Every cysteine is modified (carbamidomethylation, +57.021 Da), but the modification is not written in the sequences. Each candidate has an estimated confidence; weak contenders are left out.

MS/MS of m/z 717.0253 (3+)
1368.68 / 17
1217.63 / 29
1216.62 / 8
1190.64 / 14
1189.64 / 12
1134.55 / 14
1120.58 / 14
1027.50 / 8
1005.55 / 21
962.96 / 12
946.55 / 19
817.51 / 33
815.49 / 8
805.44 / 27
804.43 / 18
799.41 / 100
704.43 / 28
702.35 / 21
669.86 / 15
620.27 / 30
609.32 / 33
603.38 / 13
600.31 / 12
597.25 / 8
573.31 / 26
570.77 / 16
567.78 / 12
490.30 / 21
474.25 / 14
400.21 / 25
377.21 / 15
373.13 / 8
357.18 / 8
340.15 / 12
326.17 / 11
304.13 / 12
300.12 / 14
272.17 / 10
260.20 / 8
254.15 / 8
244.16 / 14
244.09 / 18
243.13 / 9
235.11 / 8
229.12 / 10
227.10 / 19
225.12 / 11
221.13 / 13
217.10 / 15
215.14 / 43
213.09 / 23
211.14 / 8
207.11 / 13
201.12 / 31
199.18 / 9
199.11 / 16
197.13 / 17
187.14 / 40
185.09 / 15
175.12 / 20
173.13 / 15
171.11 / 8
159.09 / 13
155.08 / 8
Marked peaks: 175.12 = y1, 272.17 = y2, 474.25 = y4, 573.31 = y5, 702.35 = y6, 799.41 = y7, 400.21 = y7++, 1368.68 = y12, 235.11 = b2, 217.10 = b2-H2O, 304.13 = b3-H2O, 207.11 = a2, 326.17 = PEV internal
Interpretation: FSSPFSKPEETLPEVAMPR (90%)
Modifications: none | Elemental formula: C97H149N23O30S | Mass error: -1.0 ppm | Intensity explained: 26% | Species: Sparus aurata | Order taken from the database: F1-S2, S3-K7, P8-L12, A16-M17

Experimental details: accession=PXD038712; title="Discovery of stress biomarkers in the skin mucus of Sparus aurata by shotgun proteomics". The biological material was derived from Sparus aurata. Recorded for this sample: material: skin mucus; treatment: hypoxia. Protein cleavage by trypsin. Data were collected on Q Exactive.